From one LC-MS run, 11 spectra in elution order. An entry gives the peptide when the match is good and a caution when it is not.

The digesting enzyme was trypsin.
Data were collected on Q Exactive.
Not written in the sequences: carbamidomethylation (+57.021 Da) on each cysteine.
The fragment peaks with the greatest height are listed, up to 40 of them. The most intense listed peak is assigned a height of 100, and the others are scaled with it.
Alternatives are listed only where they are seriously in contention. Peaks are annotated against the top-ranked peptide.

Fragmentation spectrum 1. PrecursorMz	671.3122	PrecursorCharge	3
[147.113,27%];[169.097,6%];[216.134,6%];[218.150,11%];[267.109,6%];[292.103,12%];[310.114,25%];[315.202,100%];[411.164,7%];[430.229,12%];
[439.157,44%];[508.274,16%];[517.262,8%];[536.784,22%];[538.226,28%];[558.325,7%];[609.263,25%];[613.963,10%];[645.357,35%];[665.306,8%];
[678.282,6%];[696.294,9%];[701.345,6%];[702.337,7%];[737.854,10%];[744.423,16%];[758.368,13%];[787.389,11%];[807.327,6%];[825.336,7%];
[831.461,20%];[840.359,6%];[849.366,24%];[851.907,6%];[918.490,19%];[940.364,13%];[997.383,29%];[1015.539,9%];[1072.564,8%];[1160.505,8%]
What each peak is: 147.113 y1, 218.150 y2, 315.202 y3, 430.229 y4, 558.325 y5, 645.357 y6, 744.423 y7, 831.461 y8, 918.490 y9, 1015.539 y10, 508.274 y10^2, 1072.564 y11, 536.784 y11^2, 702.337 y14^2, 737.854 y15^2, 787.389 y16^2, 851.907 y17^2, 613.963 y18^3, 310.114 b3, 439.157 b4, 538.226 b5, 609.263 b6, 696.294 b7, 825.336 b8, 940.364 b9, 997.383 b10, 849.366 b17^2, 292.103 b3-H2O, 678.282 b7-H2O, 807.327 b8-H2O, 840.359 b17-H2O^2, 411.164 a4, 665.306 p-H2O^3, 169.097 PA internal, 216.134 SK internal, 267.109 HE internal
Rank 1: GDHEVASEDGPSSVSKDPAK (99%)
Modifications: none

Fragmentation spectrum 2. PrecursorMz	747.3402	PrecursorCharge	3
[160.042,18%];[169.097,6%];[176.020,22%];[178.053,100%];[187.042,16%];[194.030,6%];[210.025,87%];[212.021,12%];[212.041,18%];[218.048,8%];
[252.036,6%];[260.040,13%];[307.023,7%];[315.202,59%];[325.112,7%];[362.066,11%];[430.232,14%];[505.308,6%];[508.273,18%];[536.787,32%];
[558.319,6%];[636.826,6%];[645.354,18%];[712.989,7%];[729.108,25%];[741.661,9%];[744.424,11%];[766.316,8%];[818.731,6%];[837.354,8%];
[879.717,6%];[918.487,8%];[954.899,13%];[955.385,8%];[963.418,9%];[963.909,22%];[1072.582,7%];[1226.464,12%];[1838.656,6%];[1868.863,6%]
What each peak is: 315.202 y3, 430.232 y4, 558.319 y5, 645.354 y6, 744.424 y7, 918.487 y9, 508.273 y10^2, 1072.582 y11, 536.787 y11^2, 766.316 b7, 837.354 b8, 963.418 b19^2, 954.899 b19-NH3^2, 741.661 p-NH3^3
Rank 1: NNGDHEVASEDGPSSVSKDPAK (90%)
Modifications: none

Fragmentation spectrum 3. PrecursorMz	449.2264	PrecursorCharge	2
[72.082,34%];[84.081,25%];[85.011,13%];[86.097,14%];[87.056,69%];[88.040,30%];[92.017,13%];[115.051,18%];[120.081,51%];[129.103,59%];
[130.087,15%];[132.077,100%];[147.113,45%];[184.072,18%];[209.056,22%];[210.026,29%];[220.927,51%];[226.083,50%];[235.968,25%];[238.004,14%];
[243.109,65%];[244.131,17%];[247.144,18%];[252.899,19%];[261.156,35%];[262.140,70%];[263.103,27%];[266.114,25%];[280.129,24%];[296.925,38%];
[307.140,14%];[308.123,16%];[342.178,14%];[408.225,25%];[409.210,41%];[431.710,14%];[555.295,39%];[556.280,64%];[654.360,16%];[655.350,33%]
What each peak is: 147.113 y1, 262.140 y2, 409.210 y3, 556.280 y4, 655.350 y5, 243.109 b2, 342.178 b3, 129.103 y1-H2O, 130.087 y1-NH3, 244.131 y2-H2O, 226.083 b2-NH3, 87.056 a1, 247.144 VF internal, 263.103 FN(deam) internal, 72.082 imm. V, 84.081 imm. K-NH3, 120.081 imm. F
Rank 1: NQVFFN(deam)K (95%)
Modifications: deamidation on N6

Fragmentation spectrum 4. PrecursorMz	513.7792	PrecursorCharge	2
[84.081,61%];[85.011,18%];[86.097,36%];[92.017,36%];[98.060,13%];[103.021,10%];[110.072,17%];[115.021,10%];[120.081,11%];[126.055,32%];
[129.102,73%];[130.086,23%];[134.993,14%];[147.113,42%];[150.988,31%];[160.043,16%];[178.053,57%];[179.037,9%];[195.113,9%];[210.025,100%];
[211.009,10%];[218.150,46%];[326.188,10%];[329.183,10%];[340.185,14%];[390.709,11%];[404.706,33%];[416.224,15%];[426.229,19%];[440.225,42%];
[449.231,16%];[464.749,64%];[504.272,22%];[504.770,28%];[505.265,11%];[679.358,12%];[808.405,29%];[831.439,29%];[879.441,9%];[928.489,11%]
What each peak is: 147.113 y1, 218.150 y2, 679.358 b5, 340.185 b5^2, 808.405 b6, 404.706 b6^2, 879.441 b7, 440.225 b7^2, 129.102 y1-H2O, 130.086 y1-NH3, 329.183 y3-H2O, 504.272 p-H2O^2, 84.081 imm. K-NH3, 110.072 imm. H, 504.770 p-H2O^2 13C
Rank 1: RKQEHEAK via the M+1 peak (40%)

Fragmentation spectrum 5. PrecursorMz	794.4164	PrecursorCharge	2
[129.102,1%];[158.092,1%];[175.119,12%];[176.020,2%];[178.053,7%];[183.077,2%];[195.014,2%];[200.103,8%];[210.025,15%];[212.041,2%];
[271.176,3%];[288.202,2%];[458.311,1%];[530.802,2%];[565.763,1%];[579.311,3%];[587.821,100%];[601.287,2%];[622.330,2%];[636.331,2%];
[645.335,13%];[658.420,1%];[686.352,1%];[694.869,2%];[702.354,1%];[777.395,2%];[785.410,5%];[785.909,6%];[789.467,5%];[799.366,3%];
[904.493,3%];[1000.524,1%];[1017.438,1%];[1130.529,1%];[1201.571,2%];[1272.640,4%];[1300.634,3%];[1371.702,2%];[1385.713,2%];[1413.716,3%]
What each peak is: 175.119 y1, 288.202 y2, 458.311 y4, 658.420 y6, 789.467 y7, 904.493 y8, 530.802 y9^2, 587.821 y10^2, 645.335 y11^2, 694.869 y12^2, 200.103 b2, 799.366 b7, 1017.438 b9, 1130.529 b10, 565.763 b10^2, 1201.571 b11, 601.287 b11^2, 1300.634 b12, 1413.716 b13, 158.092 y1-NH3, 579.311 y10-NH3^2, 1272.640 y11-NH3, 636.331 y11-H2O^2, 1371.702 y12-NH3, 686.352 y12-NH3^2, 183.077 b2-NH3, 271.176 a3, 1385.713 a13, 785.410 p-H2O^2, 785.909 p-NH3^2
Rank 1: AQVN(deam)NRDMSIAVLR (95%)
Modifications: deamidation on N4

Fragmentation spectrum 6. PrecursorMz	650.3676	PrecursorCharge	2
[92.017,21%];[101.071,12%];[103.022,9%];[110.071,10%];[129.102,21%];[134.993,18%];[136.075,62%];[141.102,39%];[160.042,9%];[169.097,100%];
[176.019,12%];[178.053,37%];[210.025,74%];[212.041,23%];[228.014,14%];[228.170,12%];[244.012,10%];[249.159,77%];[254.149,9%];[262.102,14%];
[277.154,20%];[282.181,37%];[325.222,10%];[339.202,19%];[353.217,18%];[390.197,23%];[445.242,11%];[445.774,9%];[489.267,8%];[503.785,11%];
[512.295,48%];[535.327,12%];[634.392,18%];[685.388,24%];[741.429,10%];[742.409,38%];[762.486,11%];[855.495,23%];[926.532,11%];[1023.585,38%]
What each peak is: 262.102 y2, 390.197 y3, 489.267 y4, 685.388 y6, 742.409 y7, 855.495 y8, 926.532 y9, 1023.585 y10, 512.295 y10^2, 277.154 b2, 445.242 b4, 503.785 y10-NH3^2, 249.159 a2, 141.102 PA-CO internal, 169.097 PA internal, 228.170 VK internal, 254.149 GPV internal, 282.181 LPA internal, 339.202 PAIG internal, 353.217 GPVV internal, 535.327 PAIGPV internal, 101.071 imm. Q, 136.075 imm. Y
Rank 1: YLPAIGPVVKQD (99%)
Modifications: none

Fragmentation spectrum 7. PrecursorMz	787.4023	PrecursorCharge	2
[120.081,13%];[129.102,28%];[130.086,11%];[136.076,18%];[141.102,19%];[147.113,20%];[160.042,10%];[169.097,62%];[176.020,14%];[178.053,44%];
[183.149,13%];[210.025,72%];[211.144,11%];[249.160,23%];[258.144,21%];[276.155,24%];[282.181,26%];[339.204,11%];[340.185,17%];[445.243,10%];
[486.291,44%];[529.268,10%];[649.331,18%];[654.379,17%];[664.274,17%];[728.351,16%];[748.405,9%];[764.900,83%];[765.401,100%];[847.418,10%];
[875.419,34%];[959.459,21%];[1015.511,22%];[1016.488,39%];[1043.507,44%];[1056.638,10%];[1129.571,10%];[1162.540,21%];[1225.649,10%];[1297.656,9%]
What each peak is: 664.274 y5, 959.459 y8, 1016.488 y9, 1129.571 y10, 1297.656 y12, 649.331 y12^2, 445.243 b4, 249.160 a2, 136.076 imm. Y
Rank 1: YLPAIGPVVKQDCN (80%)

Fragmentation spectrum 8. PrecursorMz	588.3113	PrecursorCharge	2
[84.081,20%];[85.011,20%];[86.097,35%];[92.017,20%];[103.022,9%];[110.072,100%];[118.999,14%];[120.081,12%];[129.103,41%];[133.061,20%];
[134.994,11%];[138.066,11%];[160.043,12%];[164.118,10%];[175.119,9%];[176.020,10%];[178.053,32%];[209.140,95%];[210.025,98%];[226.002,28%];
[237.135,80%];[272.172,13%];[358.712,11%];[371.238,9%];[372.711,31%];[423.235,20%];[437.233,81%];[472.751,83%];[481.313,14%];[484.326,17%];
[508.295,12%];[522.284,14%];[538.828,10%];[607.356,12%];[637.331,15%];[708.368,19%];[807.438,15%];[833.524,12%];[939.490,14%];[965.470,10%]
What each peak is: 133.061 y1, 939.490 y9, 237.135 b2, 607.356 b6, 372.711 b7^2, 437.233 b8^2, 472.751 b9^2, 522.284 b10^2, 209.140 a2, 86.097 imm. L/I, 110.072 imm. H
Rank 1: HVSLLGHEAVN (50%); alternatively HVSLIGHEAVN (50%)
Leucine and isoleucine cannot be told apart here.

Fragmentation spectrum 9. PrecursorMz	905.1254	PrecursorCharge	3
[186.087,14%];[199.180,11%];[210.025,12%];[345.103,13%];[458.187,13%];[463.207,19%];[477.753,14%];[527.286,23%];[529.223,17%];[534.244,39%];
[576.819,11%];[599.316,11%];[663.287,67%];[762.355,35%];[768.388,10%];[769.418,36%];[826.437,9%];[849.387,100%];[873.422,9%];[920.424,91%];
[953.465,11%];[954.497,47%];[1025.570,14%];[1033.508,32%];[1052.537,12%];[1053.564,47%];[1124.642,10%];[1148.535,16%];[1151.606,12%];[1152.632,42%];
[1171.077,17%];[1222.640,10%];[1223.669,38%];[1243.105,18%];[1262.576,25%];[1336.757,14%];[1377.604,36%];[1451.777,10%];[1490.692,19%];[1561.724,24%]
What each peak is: 463.207 y3, 534.244 y4, 663.287 y5, 762.355 y6, 849.387 y7, 920.424 y8, 1033.508 y9, 1148.535 y10, 1262.576 y11, 1377.604 y12, 1490.692 y13, 1561.724 y14, 599.316 b5, 769.418 b7, 826.437 b8, 954.497 b9, 477.753 b9^2, 1053.564 b10, 527.286 b10^2, 1152.632 b11, 576.819 b11^2, 1223.669 b12, 1336.757 b13, 1451.777 b14, 1025.570 a10, 1124.642 a11, 186.087 GQ internal, 345.103 DND internal, 458.187 LDND internal
Rank 1: AREIEGIGQVVALDNDLASVEACQR (99%)
Modifications: only the fixed ones

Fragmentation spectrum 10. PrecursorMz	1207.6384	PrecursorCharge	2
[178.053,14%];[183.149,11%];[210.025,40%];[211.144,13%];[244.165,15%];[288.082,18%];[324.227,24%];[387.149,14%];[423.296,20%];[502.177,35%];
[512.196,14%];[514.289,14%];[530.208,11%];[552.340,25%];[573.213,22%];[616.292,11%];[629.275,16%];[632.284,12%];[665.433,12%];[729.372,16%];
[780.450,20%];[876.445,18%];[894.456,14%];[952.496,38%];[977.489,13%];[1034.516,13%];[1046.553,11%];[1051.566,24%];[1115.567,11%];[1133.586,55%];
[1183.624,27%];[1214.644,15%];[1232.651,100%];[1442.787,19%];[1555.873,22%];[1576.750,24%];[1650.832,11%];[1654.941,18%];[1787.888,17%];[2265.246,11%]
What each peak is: 514.289 b5, 1183.624 y11-H2O
Rank 1: DATILIHEATFEDALIEEALAK via the M+1 peak (55%)

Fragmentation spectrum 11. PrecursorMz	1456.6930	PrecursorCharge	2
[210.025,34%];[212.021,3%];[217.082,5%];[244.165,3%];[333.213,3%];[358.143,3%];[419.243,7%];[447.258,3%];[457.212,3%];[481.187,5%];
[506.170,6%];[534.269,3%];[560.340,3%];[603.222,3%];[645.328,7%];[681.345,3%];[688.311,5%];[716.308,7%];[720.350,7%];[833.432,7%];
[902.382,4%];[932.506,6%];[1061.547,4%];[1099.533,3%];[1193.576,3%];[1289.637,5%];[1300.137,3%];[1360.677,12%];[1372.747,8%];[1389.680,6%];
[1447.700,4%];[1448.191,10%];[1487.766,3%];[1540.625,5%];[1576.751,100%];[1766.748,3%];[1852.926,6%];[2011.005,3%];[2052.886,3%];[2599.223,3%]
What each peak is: 333.213 y3, 447.258 y4, 560.340 y5, 1372.747 y12, 1487.766 y13, 1852.926 y16, 2011.005 y18, 506.170 b5, 603.222 b6, 716.308 b7, 902.382 b8, 1540.625 b14, 688.311 a7, 1448.191 p-NH3^2, 481.187 PMHD internal
Rank 1: YN(-nh3)MGGPIWSAPMHDPEWVTSILNSVK (35%)